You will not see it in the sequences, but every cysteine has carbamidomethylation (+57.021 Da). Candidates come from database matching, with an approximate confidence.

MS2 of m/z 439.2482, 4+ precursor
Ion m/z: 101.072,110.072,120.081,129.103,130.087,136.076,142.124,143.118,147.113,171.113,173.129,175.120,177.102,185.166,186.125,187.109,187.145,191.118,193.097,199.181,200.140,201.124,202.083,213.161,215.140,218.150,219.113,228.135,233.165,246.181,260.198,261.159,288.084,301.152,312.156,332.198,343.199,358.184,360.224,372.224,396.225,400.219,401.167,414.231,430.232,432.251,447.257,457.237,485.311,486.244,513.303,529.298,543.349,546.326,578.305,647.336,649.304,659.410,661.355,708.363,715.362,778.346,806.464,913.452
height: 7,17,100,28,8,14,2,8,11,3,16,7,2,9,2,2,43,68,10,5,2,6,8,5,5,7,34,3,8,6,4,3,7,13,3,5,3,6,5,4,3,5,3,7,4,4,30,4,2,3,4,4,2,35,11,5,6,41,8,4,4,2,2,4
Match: IKLNLSATPTHGAQFR
Estimated probability: 0.90
PTMs: none
Matched intensity: 23%
Bond coverage: 4 of 15
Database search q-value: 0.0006
What each peak is: 175.120 [y1], 578.305 [y5], 715.362 [y6], 358.184 [y6++], 913.452 [y8], 457.237 [y8++], 101.072 [Imm-Q], 110.072 [Imm-H], 120.081 [Imm-F]

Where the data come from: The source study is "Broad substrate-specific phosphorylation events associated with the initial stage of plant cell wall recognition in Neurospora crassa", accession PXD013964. The sample material stems from Neurospora crassa. Sample details: strain: FGSC 2489; genotype: wild type; medium: Vogel's salts, pre-grown on 2% sucrose; treatment: cellobiose; dose: 0.5%; time: 2 minute. The digestion used trypsin. Data were collected on Q Exactive.